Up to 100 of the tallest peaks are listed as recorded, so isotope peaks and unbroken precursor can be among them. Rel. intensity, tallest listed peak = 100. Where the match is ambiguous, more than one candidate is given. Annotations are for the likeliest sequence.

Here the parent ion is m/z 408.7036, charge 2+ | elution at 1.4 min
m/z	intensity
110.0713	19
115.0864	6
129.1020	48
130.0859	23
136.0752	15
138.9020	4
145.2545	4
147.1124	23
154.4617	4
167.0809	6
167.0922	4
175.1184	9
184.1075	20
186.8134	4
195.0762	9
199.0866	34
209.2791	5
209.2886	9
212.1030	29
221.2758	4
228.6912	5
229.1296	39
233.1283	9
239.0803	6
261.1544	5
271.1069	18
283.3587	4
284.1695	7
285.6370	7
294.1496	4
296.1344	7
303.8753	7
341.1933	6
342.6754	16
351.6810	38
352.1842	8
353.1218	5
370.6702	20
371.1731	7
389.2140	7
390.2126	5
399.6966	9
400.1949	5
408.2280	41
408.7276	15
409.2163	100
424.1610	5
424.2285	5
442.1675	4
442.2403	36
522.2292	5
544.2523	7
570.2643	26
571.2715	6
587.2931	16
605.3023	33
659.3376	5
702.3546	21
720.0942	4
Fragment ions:
147.11: y1
284.17: y2
341.19: y3
442.24: y4
605.30: y5
702.35: y6
351.68: y6++
212.10: b2
129.10: y1-H2O
130.09: y1-NH3
424.23: y4-H2O
587.29: y5-H2O
294.15: y5-H2O++
342.68: y6-H2O++
195.08: b2-NH3
184.11: a2
399.70: prec-H2O++
296.13: internal TGH
110.07: immonium H
136.08: immonium Y
352.18: y6++ 13C
400.19: prec-H2O++ 13C
Top candidate: NPYTGHK
ID confidence: confident, 99%
Chemical formula: C36H53N11O11 | Monoisotopic mass: 815.3926 Da | Residues the ladder does not order: none

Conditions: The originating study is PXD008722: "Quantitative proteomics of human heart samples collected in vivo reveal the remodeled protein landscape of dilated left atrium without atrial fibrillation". The sample under study is from Homo sapiens. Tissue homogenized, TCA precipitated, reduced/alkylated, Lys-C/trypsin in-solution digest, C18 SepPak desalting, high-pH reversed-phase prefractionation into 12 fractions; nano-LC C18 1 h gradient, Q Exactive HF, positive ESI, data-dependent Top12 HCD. Sample details: material: right atrium biopsy; clinical group: mitral valve regurgitation; fraction: 12. Cleavage enzyme: trypsin. The experiment used HCD for fragmentation.